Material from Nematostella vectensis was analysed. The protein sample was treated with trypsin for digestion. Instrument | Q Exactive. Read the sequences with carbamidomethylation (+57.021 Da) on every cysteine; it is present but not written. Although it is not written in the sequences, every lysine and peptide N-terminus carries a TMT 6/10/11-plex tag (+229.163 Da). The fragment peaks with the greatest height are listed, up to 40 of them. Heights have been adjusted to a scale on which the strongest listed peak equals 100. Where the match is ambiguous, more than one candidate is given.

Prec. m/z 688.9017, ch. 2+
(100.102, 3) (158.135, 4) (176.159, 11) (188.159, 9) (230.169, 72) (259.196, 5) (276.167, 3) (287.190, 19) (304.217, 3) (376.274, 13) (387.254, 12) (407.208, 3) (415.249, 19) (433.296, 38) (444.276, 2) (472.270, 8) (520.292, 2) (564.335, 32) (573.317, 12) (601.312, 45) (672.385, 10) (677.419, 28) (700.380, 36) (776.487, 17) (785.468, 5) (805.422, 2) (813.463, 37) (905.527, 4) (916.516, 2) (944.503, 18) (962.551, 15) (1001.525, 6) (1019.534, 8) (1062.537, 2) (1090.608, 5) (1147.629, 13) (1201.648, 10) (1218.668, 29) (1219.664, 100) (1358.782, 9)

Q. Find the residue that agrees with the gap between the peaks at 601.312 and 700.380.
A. Spacing 99.068 -> valine (V), residue mass 99.068.

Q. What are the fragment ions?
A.
y1 +K: 376.274
y2 +G: 433.296
y3 +M: 564.335
y4 +L: 677.419
y5 +V: 776.487
y6 +E: 905.527
y7 +G: 962.551
y8 +Q: 1090.608
b1 +G: 287.190
b2 +Q: 415.249
b3 +G: 472.270
b4 +E: 601.312
b5 +V: 700.380
b6 +L: 813.463
b7 +M: 944.503
b8 +G: 1001.525
a1: 259.196
a2: 387.254
a3: 444.276
a4: 573.317
a5: 672.385
a6: 785.468
tag ion: 230.169

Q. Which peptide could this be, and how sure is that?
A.
1) GQGEVLMGK	99%

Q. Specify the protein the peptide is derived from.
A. 60S acidic ribosomal protein P0 (NEMVEDRAFT_v1g237425, A7SQ36), residues 49 to 57.